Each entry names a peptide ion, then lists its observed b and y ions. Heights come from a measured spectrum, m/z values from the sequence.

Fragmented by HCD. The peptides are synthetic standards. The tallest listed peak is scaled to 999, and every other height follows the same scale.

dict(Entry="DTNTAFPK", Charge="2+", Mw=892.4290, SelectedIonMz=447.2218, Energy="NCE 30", mzs=[147.11, 217.08, 244.17, 331.12, 391.23, 432.17, 462.27, 563.32, 677.36], intensities=[130, 230, 999, 20, 280, 30, 160, 260, 440], annotation=["y1", "b2", "y2", "b3", "y3", "b4", "y4", "y5", "y6"])

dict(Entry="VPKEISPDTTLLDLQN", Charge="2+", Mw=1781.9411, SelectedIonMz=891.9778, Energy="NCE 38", mzs=[133.06, 197.13, 261.12, 325.22, 374.20, 433.73, 454.27, 489.23, 534.78, 567.35, 591.32, 602.31, 647.87, 654.38, 705.38, 751.43, 866.46, 967.51, 1068.56, 1181.64, 1294.73, 1409.75, 1522.84], intensities=[527, 454, 999, 381, 145, 109, 963, 18, 363, 781, 145, 36, 36, 890, 73, 54, 254, 236, 581, 381, 109, 327, 54], annotation=["y1", "b2", "y2", "b3", "y3", "b8++", "b4", "y4", "b10++", "b5", "b11++", "y5", "b12++", "b6", "b13++", "b7", "b8", "b9", "b10", "b11", "b12", "b13", "b14"])

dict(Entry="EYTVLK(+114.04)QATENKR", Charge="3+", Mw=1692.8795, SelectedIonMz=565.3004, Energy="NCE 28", mzs=[175.12, 209.13, 293.11, 324.18, 359.70, 394.16, 417.26, 423.73, 544.79, 546.30, 601.34, 647.35, 650.87, 701.39, 718.38, 782.93, 846.44], intensities=[50, 20, 80, 30, 30, 20, 50, 90, 500, 70, 999, 140, 420, 859, 130, 70, 120], annotation=["y1", "y3++", "b2", "y5++", "y6++", "b3", "y3", "y7++", "y8++", "y4", "y9++", "y5", "y10++", "y11++", "y6", "y12++", "y7"])

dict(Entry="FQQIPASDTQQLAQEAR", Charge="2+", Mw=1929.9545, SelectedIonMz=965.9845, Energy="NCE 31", mzs=[175.12, 246.16, 276.13, 375.20, 404.19, 472.25, 503.26, 517.28, 574.29, 687.38, 707.85, 764.39, 815.44, 943.50, 1044.54, 1159.57, 1246.60, 1317.64, 1414.69, 1527.78, 1655.83], intensities=[10, 30, 340, 20, 480, 20, 30, 70, 60, 30, 90, 20, 20, 20, 90, 30, 50, 40, 999, 50, 20], annotation=["y1", "y2", "b2", "y3", "b3", "y8++", "y4", "b4", "y5", "y6", "y13++", "y14++", "y7", "y8", "y9", "y10", "y11", "y12", "y13", "y14", "y15"])

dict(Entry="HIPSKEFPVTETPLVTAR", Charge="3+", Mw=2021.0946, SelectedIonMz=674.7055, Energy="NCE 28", mzs=[175.12, 251.15, 328.71, 347.20, 420.22, 446.27, 468.75, 518.28, 568.81, 592.34, 633.33, 656.41, 665.87, 683.85, 757.46, 794.44, 837.96, 838.46, 839.44, 886.50, 943.03, 987.55, 1086.62, 1183.67, 1330.74, 1459.78], intensities=[20, 859, 80, 30, 40, 40, 30, 80, 20, 90, 20, 340, 60, 40, 160, 40, 10, 20, 90, 999, 50, 280, 60, 300, 70, 30], annotation=["y1", "b2", "y6++", "y3", "b7++", "y4", "b8++", "b9++", "b10++", "y11++", "b11++", "y6", "y12++", "b12++", "y7", "y14++", "y15++", "b15++", "b7", "y8", "y17++", "y9", "y10", "y11", "y12", "y13"])